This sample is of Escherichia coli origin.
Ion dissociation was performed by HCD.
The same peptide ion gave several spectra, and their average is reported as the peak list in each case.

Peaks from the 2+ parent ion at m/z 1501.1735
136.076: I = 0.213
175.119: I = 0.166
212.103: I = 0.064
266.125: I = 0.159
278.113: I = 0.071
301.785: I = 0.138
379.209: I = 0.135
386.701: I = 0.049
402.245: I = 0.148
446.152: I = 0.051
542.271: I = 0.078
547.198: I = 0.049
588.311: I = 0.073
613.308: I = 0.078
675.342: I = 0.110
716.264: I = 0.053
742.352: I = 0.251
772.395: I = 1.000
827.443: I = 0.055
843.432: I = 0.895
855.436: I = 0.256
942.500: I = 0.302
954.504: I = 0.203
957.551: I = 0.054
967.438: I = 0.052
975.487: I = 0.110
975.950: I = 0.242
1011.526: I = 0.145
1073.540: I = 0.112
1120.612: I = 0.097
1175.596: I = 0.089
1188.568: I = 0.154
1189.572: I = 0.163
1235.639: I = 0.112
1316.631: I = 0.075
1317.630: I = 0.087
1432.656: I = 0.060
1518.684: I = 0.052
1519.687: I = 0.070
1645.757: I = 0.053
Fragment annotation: 175.119 -> y1 | 402.245 -> y4 | 588.311 -> y6 | 675.342 -> y7 | 772.395 -> y8 | 843.432 -> y9 | 942.500 -> y10 | 1073.540 -> y11 | 1188.568 -> y12 | 1316.631 -> y14 | 1518.684 -> y16 | 266.125 -> b3 | 379.209 -> b4 | 542.271 -> b5 | 613.308 -> b6 | 742.352 -> b7 | 855.436 -> b8 | 954.504 -> b9 | 1011.526 -> b10 | 827.443 -> a8 | 278.113 -> int GYG | 136.076 -> Y immonium | 1189.572 -> y12 isotope | 1317.630 -> y14 isotope | 1519.687 -> y16 isotope
Interpretation: GAHIYAEIVGYGAT(+79.97)SDGADMVAPSGEGAVR
Match confidence: moderate, 70%
Next best: GAHIYAEIVGY(+79.97)GATSDGADMVAPSGEGAVR [very weak, 15%]; GAHIYAEIVGYGATS(+79.97)DGADMVAPSGEGAVR [very weak, 10%]
Same sequence; the site is what is uncertain.